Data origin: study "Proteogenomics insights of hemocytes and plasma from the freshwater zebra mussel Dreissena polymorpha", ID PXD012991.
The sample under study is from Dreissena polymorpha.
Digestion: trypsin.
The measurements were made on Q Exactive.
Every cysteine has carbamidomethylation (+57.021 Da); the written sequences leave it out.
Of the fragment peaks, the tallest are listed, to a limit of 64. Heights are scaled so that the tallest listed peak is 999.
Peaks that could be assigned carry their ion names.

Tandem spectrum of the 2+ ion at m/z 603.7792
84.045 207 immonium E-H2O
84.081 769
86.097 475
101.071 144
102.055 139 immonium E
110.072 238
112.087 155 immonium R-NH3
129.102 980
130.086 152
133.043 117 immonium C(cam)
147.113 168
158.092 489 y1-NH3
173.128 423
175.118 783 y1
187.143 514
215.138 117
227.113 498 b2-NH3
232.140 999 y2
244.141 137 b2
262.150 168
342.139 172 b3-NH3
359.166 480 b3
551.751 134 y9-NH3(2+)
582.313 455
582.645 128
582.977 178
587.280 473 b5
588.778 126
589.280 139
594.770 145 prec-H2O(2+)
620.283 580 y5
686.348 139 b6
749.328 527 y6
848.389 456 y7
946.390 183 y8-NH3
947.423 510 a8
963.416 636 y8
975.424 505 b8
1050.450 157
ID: SRDVEVCEGR - 0.99
PTMs: only the fixed ones
Error: -1.7 ppm
Explained intensity: 61%
Bond coverage: 7 of 9
Species: Dreissena polymorpha
Observed mass: 1205.544 Da
Residues whose order the peaks leave open: S1-R2, C7-E8